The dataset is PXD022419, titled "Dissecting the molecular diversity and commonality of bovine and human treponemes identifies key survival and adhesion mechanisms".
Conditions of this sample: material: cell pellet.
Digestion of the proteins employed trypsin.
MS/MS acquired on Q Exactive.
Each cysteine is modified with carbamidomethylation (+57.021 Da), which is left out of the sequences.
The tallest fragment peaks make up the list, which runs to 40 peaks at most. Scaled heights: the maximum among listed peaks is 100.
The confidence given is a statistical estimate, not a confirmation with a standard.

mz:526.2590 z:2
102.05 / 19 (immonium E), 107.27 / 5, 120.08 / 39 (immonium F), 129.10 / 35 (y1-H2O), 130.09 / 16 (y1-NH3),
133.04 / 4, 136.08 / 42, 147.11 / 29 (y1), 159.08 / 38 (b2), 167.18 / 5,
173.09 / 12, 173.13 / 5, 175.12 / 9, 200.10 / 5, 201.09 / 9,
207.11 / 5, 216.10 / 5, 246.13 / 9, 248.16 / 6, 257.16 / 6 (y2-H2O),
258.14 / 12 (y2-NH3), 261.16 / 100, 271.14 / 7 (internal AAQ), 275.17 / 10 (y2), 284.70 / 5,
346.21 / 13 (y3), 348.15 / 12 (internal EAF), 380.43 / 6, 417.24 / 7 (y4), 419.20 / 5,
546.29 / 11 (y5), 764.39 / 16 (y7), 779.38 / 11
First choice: SAEAFEAAQK (almost certain)
Elemental formula: C45H70N12O17
Calculated monoisotopic mass: 1050.4982 Da
Precursor error: +5.0 ppm
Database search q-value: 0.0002
Observed mass: 1050.503 Da
Residues the ladder does not order: S1-A2, A4-F5